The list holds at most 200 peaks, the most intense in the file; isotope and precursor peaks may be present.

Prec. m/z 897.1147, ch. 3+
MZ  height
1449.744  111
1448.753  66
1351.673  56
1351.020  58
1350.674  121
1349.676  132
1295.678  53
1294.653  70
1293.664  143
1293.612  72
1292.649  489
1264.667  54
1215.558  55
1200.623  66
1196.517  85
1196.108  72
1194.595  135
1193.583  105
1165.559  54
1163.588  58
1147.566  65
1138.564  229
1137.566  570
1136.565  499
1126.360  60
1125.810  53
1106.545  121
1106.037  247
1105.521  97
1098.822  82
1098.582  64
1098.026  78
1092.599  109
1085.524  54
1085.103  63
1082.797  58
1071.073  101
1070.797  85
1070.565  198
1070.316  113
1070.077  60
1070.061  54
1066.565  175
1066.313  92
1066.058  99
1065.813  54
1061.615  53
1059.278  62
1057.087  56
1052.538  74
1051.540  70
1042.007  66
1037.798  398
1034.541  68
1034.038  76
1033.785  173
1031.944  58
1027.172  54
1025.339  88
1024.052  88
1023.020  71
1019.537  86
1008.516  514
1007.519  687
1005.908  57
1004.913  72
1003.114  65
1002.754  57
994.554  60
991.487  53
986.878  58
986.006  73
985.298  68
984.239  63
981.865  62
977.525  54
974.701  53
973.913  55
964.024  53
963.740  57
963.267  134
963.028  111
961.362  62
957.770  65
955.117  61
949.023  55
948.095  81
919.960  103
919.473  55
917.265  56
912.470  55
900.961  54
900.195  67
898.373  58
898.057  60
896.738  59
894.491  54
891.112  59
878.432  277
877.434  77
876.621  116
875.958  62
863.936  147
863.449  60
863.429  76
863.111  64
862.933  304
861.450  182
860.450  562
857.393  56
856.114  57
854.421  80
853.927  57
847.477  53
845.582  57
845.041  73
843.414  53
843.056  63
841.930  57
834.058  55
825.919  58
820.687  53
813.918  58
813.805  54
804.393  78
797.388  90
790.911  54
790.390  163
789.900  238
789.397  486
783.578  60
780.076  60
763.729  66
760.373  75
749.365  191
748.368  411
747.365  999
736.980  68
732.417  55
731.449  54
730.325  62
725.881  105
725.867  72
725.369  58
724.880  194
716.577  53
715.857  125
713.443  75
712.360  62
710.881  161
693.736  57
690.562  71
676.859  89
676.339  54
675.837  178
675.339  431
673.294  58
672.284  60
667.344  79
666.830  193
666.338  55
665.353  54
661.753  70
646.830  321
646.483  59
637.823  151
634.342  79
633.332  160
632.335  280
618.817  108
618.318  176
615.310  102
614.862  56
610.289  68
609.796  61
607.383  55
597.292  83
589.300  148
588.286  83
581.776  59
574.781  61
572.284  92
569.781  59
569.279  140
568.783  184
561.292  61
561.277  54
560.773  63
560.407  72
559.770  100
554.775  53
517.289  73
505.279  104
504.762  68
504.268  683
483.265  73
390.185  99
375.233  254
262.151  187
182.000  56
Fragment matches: 262.15 y2 +SR, 375.23 y3 +L, 632.34 y5 +QE, 747.37 y6 +D, 860.45 y7 +I, 1007.52 y8 +F, 504.27 y8++, 1136.57 y9 +E, 568.78 y9++, 618.32 y10++ +V, 1292.65 y11 +G, 646.83 y11++, 1448.75 y13 +GV, 724.88 y13++, 615.31 y5-NH3, 843.41 y7-NH3, 637.82 y11-H2O++, 789.40 y14-H2O++, 891.11 precursor-H2O+++, 569.28 y9++ M+1, 569.78 y9++ M+2, 618.82 y10++ M+1, 748.37 y6 M+1, 749.37 y6 M+2, 789.90 y14-H2O++ M+1, 861.45 y7 M+1, 1008.52 y8 M+1, 1137.57 y9 M+1, 1138.56 y9 M+2, 1293.66 y11 M+1, 1449.74 y13 M+1
Sequences that fit:
#1 (cam)-SLTLGYMAEAFGVGVEFIDQELSR (prob. 45%)
#2 SLTLGYM(cam)AEAFGVGVEFIDQELSR (prob. 20%)
These differ only in where the modification sits.

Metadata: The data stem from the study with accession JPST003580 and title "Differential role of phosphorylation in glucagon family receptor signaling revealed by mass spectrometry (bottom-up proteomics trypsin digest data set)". The sample under study is from Homo sapiens. Experimental condition: strain: FreeStyle 293-F; material: cells; treatment: GIP (1-42); dose: 1 µM; time: 10 min. Digestion enzyme: trypsin.